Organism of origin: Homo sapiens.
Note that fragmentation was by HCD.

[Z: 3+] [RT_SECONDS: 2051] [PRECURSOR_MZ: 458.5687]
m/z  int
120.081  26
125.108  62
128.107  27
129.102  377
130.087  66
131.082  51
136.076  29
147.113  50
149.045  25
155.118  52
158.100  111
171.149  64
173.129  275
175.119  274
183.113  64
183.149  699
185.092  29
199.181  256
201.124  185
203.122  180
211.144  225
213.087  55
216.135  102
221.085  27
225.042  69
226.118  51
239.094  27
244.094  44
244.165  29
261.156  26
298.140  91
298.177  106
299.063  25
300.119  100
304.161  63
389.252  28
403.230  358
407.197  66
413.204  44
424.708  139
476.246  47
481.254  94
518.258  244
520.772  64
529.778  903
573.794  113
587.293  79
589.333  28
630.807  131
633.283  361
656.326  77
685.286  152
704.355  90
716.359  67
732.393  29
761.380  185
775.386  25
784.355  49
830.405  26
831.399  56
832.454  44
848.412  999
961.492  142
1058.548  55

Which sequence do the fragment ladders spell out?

Since the precursor at m/z 458.5687 has charge 3+, its neutral mass is 1372.684 Da.

y ladder, starting at 19.018 for water plus a proton, read from the C-terminus:
y1 175.119: +156.101 = R
y2 304.161: +129.042 = E
y3 403.230: +99.069 = V
y4 518.258: +115.028 = D
y5 633.283: +115.025 = D
y6 761.380: +128.097 = K
y7 848.412: +87.032 = S
y8 961.492: +113.080 = L/I
y9 1058.548: +97.056 = P
Taking the last y ion from MH+ leaves 315.14 = a gap, not read here

Starting from a proton (1.007), the b series reads from the N-terminus:
b2 201.124: +200.117 = a gap, perhaps L/I + S, or T + V
b4 413.204: +212.080 = a gap, perhaps D + P

Between the cleavages of b 201.124 and y 1058.548, by the precursor mass: 115.03 = D

That gives (200.117 Da)DPLSKDDVER; these steps do not settle the rest. Leu and Ile weigh the same, so both are written L.

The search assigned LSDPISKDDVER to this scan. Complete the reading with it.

200.117 Da is LS, whose residues add up to 200.116.
Whole peptide: calculated 1372.683 Da, measured 1372.684.

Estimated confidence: 99%
Peak annotations: 848.412 is y7+, 529.778 is y9++, 183.149 is int(PI-CO), 633.283 is y5+, 403.230 is y3+, 173.129 is a2+, 175.119 is y1+, 518.258 is y4+, 211.144 is int(PI), 201.124 is b2+, 761.380 is y6+, 961.492 is y8+, 424.708 is y7++, 630.807 is y11++, 298.177 is int(PIS), 216.135 is int(SK), 300.119 is int(SDP), 481.254 is y8++, 298.140 is b3-H2O+, 587.293 is y10++, 656.326 is int(PISKDD), 183.113 is b2-H2O+, 520.772 is y9-H2O++, 304.161 is y2+, 1058.548 is y9+, 213.087 is int(DP), 413.204 is b4+, 185.092 is int(DP-CO), 830.405 is y7-H2O+